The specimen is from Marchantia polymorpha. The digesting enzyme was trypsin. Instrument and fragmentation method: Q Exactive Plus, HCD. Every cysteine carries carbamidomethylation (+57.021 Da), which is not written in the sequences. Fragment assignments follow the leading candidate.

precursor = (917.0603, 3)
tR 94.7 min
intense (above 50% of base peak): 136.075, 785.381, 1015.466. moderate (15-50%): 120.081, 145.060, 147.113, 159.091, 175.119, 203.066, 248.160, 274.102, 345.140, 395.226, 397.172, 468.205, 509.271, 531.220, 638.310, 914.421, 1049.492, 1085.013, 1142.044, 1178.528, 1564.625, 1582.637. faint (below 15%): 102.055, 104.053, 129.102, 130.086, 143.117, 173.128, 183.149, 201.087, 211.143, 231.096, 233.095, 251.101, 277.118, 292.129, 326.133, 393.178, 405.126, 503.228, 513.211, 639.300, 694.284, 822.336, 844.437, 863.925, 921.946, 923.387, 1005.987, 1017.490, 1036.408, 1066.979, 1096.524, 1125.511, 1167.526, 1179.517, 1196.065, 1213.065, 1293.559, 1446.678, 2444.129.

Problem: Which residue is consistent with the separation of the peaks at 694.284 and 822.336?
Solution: Difference 128.052, in line with glutamine (Q) (residue mass 128.059).

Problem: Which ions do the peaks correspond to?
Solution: immonium E = 102.055; immonium M = 104.053; immonium F = 120.081; y1-H2O+ = 129.102; y1-NH3+ = 130.086; immonium Y = 136.075; b2+ = 145.060; y1+ = 147.113; immonium W = 159.091; internal EA = 201.087; internal SD = 203.066; internal TE = 231.096; internal TM = 233.095; y2+ = 248.160; b3+ = 274.102; internal EF = 277.118; internal YQ = 292.129; b4+ = 345.140; internal YQT = 393.178; y3+ = 395.226; internal SDSD = 405.126; y4+ = 509.271; b5-H2O+ = 513.211; b5+ = 531.220; y5+ = 638.310; b6+ = 694.284; y6+ = 785.381; b7+ = 822.336; y7+ = 914.421; b8+ = 923.387; y8+ = 1015.466; b9-H2O+ = 1036.408; b10+ = 1167.526; y9+ = 1178.528; y10+ = 1293.559; y13-H2O+ = 1564.625; y13+ = 1582.637

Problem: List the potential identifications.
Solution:
#1 SGEAWYQTMISDSDYTEFENFTK [near certain]

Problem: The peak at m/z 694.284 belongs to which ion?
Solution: It is b6+ at m/z 694.284: the first 6 residues (SGEAWY), charge 1+.